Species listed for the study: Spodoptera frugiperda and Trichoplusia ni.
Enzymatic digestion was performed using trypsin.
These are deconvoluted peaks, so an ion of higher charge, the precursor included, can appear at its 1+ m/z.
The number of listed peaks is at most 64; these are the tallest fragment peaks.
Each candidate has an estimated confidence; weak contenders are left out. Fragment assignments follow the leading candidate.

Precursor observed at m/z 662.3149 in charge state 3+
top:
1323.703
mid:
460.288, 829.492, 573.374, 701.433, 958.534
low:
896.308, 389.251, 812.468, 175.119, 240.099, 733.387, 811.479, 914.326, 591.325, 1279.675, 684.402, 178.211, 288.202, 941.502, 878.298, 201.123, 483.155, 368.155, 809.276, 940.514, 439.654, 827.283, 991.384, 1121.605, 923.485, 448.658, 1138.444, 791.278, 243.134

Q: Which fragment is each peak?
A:
175.119: y1 +R
288.202: y2 +L
389.251: y3 +T
460.288: y4 +A
573.374: y5 +L
701.433: y6 +Q
829.492: y7 +Q
958.534: y8 +E
483.155: b4
827.283: b8
914.326: b9 +S
684.402: y6-NH3
811.479: y7-H2O
812.468: y7-NH3
940.514: y8-H2O
941.502: y8-NH3
809.276: b8-H2O
896.308: b9-H2O
1138.444: b11-H2O
201.123: int SL
243.134: int LE

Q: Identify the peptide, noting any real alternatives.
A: TSM(ox)M(ox)EGTGSLEQQLATLR [0.99]

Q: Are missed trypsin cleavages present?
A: Zero.